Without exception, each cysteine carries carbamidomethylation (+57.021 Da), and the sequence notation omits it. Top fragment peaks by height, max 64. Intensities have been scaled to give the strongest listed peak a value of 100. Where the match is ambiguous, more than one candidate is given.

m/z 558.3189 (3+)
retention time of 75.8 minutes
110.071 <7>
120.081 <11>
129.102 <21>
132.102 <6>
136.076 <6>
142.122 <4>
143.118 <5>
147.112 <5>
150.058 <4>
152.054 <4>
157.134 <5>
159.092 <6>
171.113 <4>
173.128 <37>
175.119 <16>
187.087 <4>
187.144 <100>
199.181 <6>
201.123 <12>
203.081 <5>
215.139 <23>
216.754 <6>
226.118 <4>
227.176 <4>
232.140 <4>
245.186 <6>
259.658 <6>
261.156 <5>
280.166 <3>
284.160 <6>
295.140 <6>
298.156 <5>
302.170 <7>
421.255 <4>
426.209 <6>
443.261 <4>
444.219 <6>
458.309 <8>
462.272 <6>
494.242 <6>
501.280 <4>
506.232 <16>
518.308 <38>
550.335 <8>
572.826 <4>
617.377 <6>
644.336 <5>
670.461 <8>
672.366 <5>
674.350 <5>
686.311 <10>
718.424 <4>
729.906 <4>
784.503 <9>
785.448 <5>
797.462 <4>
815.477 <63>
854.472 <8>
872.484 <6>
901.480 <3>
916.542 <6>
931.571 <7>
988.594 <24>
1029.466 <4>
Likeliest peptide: TISLGGSK[GG]PTVPFVR (very strong)
Mods: a diglycine remnant of ubiquitin on K8
Calculated mass: 1671.9308 Da
Precursor mass error: +2.4 ppm
Backbone bonds with an ion: 9 of 14
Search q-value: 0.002
Protein: Eukaryotic peptide chain release factor GTP-binding subunit (A0A0F7SH46)
Protein positions: 153-167
Ions assigned:
imm. F 120.081
int LG-CO 143.118
int LG 171.113
int IS-CO 173.128
y(1) 175.119
a(2) 187.144
int IS 201.123
b(2) 215.139
y(4)++ 259.658
b(3)-H2O 284.160
b(3) 302.170
y(3) 421.255
int GGSK[GG] 444.219
y(4)-NH3 501.280
y(4) 518.308
y(9)++ 572.826
y(5) 617.377
y(6) 718.424
y(13)++ 729.906
y(7)-H2O 797.462
y(7) 815.477
Likely co-fragmented peptide: KGFNIVLIGR [z=2] - y(2) 232.140, y(4) 458.309, y(6) 670.461, y(7) 784.503, y(8) 931.571, y(9) 988.594

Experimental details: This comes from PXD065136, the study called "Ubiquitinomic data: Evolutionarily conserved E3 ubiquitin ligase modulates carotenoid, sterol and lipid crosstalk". Sample organism: Phaffia rhodozyma. Digest: trypsin. Measured on Q Exactive HF-X (HCD).